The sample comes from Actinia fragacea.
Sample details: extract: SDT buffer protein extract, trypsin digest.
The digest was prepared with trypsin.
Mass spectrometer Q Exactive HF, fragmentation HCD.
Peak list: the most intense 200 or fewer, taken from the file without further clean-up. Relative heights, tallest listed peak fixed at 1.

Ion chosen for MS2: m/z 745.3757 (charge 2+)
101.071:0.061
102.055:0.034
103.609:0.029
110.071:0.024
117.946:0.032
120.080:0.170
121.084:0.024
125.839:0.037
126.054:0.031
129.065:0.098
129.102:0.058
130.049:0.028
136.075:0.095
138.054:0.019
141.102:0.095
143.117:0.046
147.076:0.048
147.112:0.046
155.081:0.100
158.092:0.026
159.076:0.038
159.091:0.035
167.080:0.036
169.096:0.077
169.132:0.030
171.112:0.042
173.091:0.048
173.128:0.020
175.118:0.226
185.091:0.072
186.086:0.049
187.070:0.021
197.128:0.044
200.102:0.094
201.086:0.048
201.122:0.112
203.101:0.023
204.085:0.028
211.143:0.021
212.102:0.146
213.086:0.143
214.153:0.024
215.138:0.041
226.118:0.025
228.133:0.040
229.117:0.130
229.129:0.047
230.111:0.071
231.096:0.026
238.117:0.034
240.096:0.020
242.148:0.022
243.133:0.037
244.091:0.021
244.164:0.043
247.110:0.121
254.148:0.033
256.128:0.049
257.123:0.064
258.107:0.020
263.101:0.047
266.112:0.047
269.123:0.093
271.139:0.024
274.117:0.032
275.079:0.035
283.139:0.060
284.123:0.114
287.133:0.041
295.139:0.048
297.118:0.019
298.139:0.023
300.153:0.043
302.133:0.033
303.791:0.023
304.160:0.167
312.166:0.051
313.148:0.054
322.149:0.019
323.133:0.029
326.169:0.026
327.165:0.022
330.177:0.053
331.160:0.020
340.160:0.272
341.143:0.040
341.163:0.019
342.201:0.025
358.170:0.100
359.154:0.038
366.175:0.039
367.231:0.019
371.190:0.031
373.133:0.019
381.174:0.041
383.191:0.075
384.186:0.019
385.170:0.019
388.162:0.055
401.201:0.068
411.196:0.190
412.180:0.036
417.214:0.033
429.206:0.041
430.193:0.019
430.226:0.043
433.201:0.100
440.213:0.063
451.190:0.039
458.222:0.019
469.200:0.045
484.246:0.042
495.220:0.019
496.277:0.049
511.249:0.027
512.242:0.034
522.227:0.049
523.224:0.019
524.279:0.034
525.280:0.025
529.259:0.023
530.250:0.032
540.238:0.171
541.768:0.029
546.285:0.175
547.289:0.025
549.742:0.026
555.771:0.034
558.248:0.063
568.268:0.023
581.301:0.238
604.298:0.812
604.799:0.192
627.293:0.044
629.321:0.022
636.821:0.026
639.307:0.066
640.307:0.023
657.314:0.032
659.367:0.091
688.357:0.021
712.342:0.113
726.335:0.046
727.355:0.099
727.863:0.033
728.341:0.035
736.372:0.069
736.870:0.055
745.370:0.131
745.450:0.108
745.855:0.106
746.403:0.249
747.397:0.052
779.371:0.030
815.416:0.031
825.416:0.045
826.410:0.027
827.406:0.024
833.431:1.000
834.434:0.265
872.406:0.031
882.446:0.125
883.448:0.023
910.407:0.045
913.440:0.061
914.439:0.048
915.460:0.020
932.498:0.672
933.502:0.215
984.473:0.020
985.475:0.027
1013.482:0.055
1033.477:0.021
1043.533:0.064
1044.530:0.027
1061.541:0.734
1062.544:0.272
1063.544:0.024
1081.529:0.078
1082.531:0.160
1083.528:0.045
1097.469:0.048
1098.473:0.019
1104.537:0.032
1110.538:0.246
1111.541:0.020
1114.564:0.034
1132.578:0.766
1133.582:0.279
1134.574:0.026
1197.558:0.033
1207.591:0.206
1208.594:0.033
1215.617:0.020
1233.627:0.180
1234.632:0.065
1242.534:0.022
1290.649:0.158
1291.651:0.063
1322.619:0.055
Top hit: AGAGTAEVSSILEER (99%)
Formula: C61H104N18O25
Calculated monoisotopic mass: 1488.7420 Da
Mass error: -3.5 ppm
Matched intensity: 54%
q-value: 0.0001
Residues the ladder does not order: A1-G2
Explained peaks: y1 175.118 | y2 304.160 | y3 433.201 | y4 546.285 | y5 659.367 | y7 833.431 | y8 932.498 | y9 1061.541 | y10 1132.578 | y11 1233.627 | y12 1290.649 | b2 129.065 | b3 200.102 | b4 257.123 | b5 358.170 | b6 429.206 | b7 558.248 | b8 657.314 | y1-NH3 158.092 | y2-NH3 287.133 | y4-NH3 529.259 | y7-H2O 815.416 | y9-H2O 1043.533 | y10-H2O 1114.564 | y11-H2O 1215.617 | y12-H2O^2+ 636.821 | b5-H2O 340.160 | b6-H2O 411.196 | b7-H2O 540.238 | b8-H2O 639.307 | b9-H2O 726.335 | a2 101.071 | a4 229.129 | a5 330.177 | a7 530.250 | a8 629.321 | precursor-H2O^2+ 736.372 | precursor^2+ 745.370 | int TA-H2O 155.081 | int GT 159.076 | int TA 173.091 | int SI-CO 173.128 | int GAG 186.086 | int AE 201.086 | int SI 201.122 | int AGT-H2O 212.102 | int LE-CO 215.138 | int EV 229.117 | int AGT 230.111 | int LE 243.133 | int TAE-H2O 284.123 | int AEV 300.153 | int TAE 302.133 | int GTAE 359.154 | int TAEV 401.201 | E immonium 102.055 | b5-H2O M+1 341.163 | y4 M+1 547.289 | b8-H2O M+1 640.307 | precursor-H2O^2+ M+1 736.870 | y7 M+1 834.434 | y8 M+1 933.502 | y9-H2O M+1 1044.530 | y9 M+1 1062.544 | y9 M+2 1063.544 | y10 M+1 1133.582 | y11 M+1 1234.632 | y12 M+1 1291.651